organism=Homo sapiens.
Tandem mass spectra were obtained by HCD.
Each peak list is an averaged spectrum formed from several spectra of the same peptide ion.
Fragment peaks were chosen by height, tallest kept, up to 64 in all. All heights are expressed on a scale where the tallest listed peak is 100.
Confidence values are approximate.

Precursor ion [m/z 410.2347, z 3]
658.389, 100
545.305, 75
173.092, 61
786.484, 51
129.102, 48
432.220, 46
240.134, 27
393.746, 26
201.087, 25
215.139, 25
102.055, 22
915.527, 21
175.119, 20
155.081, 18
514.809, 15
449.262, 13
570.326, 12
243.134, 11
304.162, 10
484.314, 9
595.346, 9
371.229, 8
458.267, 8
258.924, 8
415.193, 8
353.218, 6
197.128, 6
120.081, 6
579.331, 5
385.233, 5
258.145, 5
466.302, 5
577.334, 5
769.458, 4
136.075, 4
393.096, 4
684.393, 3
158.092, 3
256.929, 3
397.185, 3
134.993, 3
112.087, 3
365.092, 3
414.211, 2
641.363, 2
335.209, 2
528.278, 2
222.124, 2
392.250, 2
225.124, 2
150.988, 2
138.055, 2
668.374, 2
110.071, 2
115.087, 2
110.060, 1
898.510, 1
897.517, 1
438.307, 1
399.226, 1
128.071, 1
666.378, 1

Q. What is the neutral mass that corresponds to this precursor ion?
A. 1227.682 Da, which is the difference m/z − 1.00728 multiplied by 3.

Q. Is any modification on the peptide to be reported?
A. The answer is no.

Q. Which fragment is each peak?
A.
ion	m/z
imm E	102.055
imm R-NH3	112.087
y1-NH3	158.092
a2	173.092
y1	175.119
b2	201.087
int EL-CO	215.139
int EL-H2O	225.124
int EK-H2O	240.134
int EL	243.134
int EK	258.145
y2	304.162
int LEK-H2O	353.218
int LEK	371.229
y6-NH3²⁺	385.233
y6²⁺	393.746
y3-H2O	414.211
y3-NH3	415.193
y3	432.220
y7-H2O²⁺	449.262
y7²⁺	458.267
int LEKL	484.314
y8²⁺	514.809
y4-NH3	528.278
y4	545.305
y9-H2O²⁺	570.326
y9²⁺	579.331
y5-NH3	641.363
y5	658.389
b6-H2O	666.378
b6	684.393
y6-NH3	769.458
y6	786.484
y7-H2O	897.517
y7-H2O 13C	898.510
y7	915.527

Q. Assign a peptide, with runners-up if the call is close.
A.
1. AELEKLIQER	very strong, 99%

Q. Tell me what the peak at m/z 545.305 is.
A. The annotation at m/z 545.305 is y4, which stands for the last 4 residues (IQER), charge 1+.

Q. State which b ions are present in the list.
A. b2 and b6.

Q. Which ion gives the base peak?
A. Identity of m/z 658.389: y5 - the last 5 residues (LIQER), charge 1+.

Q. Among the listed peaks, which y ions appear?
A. y1, y2, y3, y4, y5, y6, y7, y8 and y9.